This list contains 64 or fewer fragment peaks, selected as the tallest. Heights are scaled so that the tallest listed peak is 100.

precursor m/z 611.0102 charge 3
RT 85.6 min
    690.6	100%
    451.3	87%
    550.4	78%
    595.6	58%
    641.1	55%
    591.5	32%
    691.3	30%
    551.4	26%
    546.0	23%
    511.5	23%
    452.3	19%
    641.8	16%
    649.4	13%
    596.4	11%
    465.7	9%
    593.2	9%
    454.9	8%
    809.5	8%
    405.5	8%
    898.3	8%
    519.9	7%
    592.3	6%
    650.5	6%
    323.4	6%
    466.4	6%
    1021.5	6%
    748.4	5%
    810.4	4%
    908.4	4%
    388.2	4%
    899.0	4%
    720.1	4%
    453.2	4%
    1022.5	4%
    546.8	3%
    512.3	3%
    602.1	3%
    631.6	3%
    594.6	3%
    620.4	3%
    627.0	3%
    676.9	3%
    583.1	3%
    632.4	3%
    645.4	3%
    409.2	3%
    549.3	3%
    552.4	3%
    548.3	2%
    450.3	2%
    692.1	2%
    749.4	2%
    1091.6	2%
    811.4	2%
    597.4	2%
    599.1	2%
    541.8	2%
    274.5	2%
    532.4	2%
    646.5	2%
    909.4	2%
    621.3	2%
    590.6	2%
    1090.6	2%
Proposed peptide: (+304.21)-DTVQC(+57.02)LC(+57.02)VVK(+304.21) at M+1
Conf.: good
Competing matches: (+304.21)-STGQETIEMVK(+304.21) [speculative]
Modifications: a TMTpro tag on the N-terminus, carbamidomethylation on C5, carbamidomethylation on C7 and a TMTpro tag on K10 | Elemental formula: C66[13C]14H138N16[15N]4O23S2 | Matched intensity: 64% | Observed mass: 1830.009 Da (M+1 peak)
Labelled peaks (best match):
  451.3 y1
  550.4 y2
  649.4 y3
  809.5 y4
  620.4 b3
  748.4 b4
  908.4 b5
  454.9 b5++
  1021.5 b6
  511.5 b6++
  591.5 b7++
  641.1 b8++
  690.6 b9++
  452.3 y1 13C
  551.4 y2 13C
  650.5 y3 13C
  749.4 b4 13C
  810.4 y4 13C
  909.4 b5 13C
  1022.5 b6 13C

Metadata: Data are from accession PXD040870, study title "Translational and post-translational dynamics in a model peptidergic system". This one is from Rattus norvegicus. The sample: strain: Sprague Dawley; material: supraoptic nucleus (neuronal cell bodies); group: treatments mixed within TMT plex: control and 48 h water deprivation; fraction: 13. Protein digestion was performed with trypsin. MS/MS on Orbitrap Fusion Lumos, fragmentation by CID. Low-resolution MS/MS; allow 0.5 m/z on fragment masses.